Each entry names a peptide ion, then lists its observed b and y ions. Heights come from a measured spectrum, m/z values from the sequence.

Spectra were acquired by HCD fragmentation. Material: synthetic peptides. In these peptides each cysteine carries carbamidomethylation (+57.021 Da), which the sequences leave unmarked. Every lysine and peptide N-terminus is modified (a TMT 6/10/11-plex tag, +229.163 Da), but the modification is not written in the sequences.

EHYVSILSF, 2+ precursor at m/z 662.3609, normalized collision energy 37
1071.604 [29] b7
958.520 [100] b6
845.435 [500] b5
758.403 [342] b4
659.335 [585] b3
496.272 [999] b2
479.763 [14] b6^2+
423.221 [614] b5^2+
379.705 [328] b4^2+
359.213 [128] b1
253.118 [228] y2
166.086 [214] y1

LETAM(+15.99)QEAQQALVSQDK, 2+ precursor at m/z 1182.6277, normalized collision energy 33
1658.862 [50] b13
1573.838 [50] y12
1559.794 [60] b12
1446.710 [100] b11
1445.780 [70] y11
1375.672 [100] b10
1316.737 [140] y10
1247.614 [110] b9
1245.700 [150] y9
1119.555 [140] b8
1117.641 [170] y8
1048.518 [140] b7
989.583 [260] y7
918.546 [250] y6
805.462 [340] y5
791.417 [70] b5
706.393 [799] y4
644.382 [300] b4
619.361 [180] y3
573.345 [210] b3
491.303 [210] y2
472.297 [360] b2
376.276 [999] y1
343.254 [220] b1

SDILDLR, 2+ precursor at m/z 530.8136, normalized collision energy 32
886.508 [20] b6
773.424 [789] b5
658.397 [50] b4
629.398 [50] y5
545.313 [60] b3
432.229 [110] b2
317.202 [10] b1
288.203 [999] y2
175.119 [80] y1

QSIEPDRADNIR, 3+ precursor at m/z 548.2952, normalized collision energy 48
1085.533 [20] y9
899.467 [30] b6
687.387 [160] b4
678.341 [50] b10^2+
621.320 [130] b9^2+
588.310 [140] y5
558.345 [190] b3
517.273 [80] y4
478.749 [150] y8^2+
445.261 [879] b2
430.223 [10] y7^2+
402.246 [549] y3
372.709 [250] y6^2+
358.229 [579] b1
288.203 [130] y2
175.119 [999] y1

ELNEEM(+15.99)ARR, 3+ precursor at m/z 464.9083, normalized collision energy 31
844.425 [444] b5
715.382 [999] b4
609.803 [222] b8^2+
586.340 [777] b3
472.297 [555] b2
359.213 [444] b1
339.671 [444] y5^2+
331.220 [111] y2
275.150 [333] y4^2+
201.632 [111] y3^2+
175.119 [666] y1

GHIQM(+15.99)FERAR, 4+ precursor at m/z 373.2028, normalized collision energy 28
537.335 [80] b3
533.777 [110] y8^2+
480.252 [10] b6^2+
477.235 [370] y7^2+
424.251 [999] b2
415.552 [20] b8^3+
413.205 [150] y6^2+
406.718 [70] b5^2+
402.257 [20] y3
401.873 [20] y9^3+
356.187 [90] y8^3+
339.688 [100] y5^2+
333.200 [170] b4^2+
287.192 [100] b1
269.171 [40] b3^2+
266.154 [20] y4^2+
246.156 [40] y2
212.629 [270] b2^2+
201.632 [70] y3^2+
175.119 [60] y1